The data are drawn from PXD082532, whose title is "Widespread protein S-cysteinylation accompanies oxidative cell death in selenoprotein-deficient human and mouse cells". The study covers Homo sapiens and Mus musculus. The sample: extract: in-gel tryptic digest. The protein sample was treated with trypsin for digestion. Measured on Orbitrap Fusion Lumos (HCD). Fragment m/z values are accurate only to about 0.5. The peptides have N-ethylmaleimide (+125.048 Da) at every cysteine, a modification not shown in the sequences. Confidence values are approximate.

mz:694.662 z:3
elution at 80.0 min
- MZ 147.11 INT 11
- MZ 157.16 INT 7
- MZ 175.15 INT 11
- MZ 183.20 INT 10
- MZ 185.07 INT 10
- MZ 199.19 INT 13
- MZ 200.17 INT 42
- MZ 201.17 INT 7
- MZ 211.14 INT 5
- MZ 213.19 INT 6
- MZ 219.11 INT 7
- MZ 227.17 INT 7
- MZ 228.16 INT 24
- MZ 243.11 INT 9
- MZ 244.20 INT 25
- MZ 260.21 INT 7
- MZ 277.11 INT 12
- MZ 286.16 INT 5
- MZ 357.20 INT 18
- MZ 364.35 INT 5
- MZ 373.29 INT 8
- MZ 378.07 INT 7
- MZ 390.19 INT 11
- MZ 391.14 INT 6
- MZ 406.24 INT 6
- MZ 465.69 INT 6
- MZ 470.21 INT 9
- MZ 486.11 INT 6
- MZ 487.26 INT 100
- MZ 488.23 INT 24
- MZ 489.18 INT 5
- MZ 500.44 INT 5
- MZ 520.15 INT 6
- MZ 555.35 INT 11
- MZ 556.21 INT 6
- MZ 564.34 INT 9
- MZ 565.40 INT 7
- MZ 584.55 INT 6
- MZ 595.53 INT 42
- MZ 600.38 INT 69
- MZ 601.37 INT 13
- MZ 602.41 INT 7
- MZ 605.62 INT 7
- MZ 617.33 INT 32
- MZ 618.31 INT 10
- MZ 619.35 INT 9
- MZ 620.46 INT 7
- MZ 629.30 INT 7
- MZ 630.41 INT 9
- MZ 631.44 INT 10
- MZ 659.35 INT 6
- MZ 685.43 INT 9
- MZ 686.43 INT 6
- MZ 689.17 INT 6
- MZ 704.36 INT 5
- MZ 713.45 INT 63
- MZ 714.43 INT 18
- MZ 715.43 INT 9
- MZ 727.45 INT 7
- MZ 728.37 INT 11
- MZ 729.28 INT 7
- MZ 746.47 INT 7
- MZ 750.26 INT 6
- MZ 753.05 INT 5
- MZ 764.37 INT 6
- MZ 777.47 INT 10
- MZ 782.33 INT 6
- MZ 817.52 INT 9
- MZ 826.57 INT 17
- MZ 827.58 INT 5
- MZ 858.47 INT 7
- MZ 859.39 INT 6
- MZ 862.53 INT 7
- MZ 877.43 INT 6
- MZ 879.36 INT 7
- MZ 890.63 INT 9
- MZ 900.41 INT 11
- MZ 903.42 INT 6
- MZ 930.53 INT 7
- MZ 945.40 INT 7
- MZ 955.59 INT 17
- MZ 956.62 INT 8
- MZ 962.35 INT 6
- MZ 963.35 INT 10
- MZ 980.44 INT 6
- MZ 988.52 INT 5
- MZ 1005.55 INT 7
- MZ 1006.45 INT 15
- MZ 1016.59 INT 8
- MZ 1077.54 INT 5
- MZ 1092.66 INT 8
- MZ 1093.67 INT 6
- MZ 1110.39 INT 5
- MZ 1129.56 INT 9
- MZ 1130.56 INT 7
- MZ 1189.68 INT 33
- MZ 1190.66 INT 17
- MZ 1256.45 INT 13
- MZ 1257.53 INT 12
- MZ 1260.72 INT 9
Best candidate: NLEYDDETM(ox)ELILPSGAR
Probability: 0.99
Not ruled out: none found
Cleavages seen: 13 of 17 | Taxon: Homo sapiens | Observed mass: 2080.964 Da
Interpreted peaks:
y1-H2O	157.16
y1	175.15
a2	200.17
b2-NH3	211.14
b2	228.16
y5++	244.20
y3-NH3	286.16
b3	357.20
y4-NH3	373.29
y4	390.19
y5-NH3	470.21
y5	487.26
y5 M+1	488.23
b9-H2O++	555.35
b9++	564.34
y6	600.38
y6 M+1	601.37
b5-H2O	617.33
b5-H2O M+1	618.31
b11++	685.43
y7	713.45
y7 M+1	714.43
b6	750.26
y8	826.57
y8 M+1	827.58
b7	879.36
b15++	890.63
y9	955.59
y9 M+1	956.62
b8-H2O	962.35
b8-NH3	963.35
b8	980.44
b9-NH3	1110.39
b10	1256.45
b10 M+1	1257.53